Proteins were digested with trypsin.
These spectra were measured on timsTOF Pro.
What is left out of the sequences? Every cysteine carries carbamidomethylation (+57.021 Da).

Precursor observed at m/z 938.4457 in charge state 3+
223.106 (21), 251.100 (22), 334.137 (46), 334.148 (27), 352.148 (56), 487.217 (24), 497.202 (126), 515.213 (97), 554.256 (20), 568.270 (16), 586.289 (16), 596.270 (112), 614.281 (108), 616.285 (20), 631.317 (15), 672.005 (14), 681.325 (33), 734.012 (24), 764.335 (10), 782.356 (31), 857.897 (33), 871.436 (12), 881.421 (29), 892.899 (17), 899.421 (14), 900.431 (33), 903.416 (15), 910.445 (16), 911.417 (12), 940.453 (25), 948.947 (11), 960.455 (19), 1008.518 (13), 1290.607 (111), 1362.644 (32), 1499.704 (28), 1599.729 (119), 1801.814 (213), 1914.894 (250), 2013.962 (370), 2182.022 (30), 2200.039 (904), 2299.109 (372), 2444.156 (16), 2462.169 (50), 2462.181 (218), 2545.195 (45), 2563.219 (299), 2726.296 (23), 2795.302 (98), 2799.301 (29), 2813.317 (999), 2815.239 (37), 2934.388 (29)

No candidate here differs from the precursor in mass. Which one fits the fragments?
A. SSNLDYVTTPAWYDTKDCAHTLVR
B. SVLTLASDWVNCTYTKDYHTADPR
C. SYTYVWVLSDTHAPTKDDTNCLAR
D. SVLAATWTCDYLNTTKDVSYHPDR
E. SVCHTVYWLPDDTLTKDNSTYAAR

The answer is C. Counting the matched b and y ions gives 1 for A, 1 for B, 16 for C, 1 for D and 1 for E.

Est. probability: 99%
Fragment matches: 1290.61 y11, 681.33 y12^2, 857.90 y15^2, 1801.81 y16, 1914.89 y17, 2013.96 y18, 2200.04 y19, 2299.11 y20, 2462.18 y21, 2563.22 y22, 2726.30 y23, 251.10 b2, 352.15 b3, 515.21 b4, 614.28 b5, 899.42 b7, 616.29 y5-NH3, 892.90 y16-NH3^2, 948.95 y17-H2O^2, 2182.02 y19-H2O, 2444.16 y21-H2O, 2545.20 y22-H2O, 334.14 b3-H2O, 497.20 b4-H2O, 596.27 b5-H2O, 782.36 b6-H2O, 881.42 b7-H2O, 223.11 a2, 487.22 a4, 586.29 a5, 871.44 a7, 2813.32 prec